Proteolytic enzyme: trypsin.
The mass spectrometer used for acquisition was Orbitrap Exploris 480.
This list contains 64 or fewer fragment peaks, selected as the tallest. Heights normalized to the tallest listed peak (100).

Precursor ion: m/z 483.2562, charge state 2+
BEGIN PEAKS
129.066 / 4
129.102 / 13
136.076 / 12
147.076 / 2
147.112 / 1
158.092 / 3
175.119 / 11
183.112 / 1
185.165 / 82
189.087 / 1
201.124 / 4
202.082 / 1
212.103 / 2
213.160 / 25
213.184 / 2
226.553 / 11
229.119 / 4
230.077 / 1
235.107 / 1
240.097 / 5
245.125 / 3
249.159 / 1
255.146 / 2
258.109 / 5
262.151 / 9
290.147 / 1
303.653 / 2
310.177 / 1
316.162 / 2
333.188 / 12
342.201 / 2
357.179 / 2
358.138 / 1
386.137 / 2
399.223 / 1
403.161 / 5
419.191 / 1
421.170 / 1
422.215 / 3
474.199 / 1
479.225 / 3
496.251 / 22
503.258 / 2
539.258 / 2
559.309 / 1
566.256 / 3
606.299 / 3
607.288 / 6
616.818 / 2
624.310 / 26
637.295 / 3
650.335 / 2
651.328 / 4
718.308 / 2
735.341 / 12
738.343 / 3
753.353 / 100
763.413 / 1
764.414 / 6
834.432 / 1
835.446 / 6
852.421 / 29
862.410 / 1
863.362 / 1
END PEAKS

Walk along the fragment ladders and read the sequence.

For precursor m/z 483.2562 and charge 2+: neutral mass 964.498 Da.

Reading the y ions from the C-terminus, with water plus a proton (19.018) as the start:
y1 175.119: +156.101 = R
y2 262.151: +87.032 = S
y3 333.188: +71.037 = A
y4 496.251: +163.063 = Y
y5 624.310: +128.059 = Q
y6 753.353: +129.043 = E
y7 852.421: +99.068 = V
Gap from the last y ion to MH+: 113.08 = L/I

b ions: N-terminus first, starting mass one proton (1.007):
b2 213.160: +212.153 = a gap consistent with L/I + V
b3 342.201: +129.041 = E

The matched peptide is IVEQYASR, calculated mass 964.498 Da. The mass differences alone cannot distinguish L from I.

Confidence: 0.99
Identified fragments: 753.353 y6, 185.165 a2, 852.421 y7, 624.310 y5, 213.160 b2, 496.251 y4, 136.076 imm. Y, 735.341 y6-H2O, 333.188 y3, 175.119 y1, 262.151 y2, 607.288 y5-NH3, 258.109 internal EQ, 240.097 internal EQ-H2O, 403.161 internal EQY-H2O, 229.119 internal VE, 201.124 internal VE-CO, 245.125 y2-NH3, 606.299 y5-H2O, 158.092 y1-NH3, 479.225 y4-NH3, 316.162 y3-NH3, 303.653 y5-H2O^2, 342.201 b3, 357.179 internal VEQ, 235.107 internal YA, 421.170 internal EQY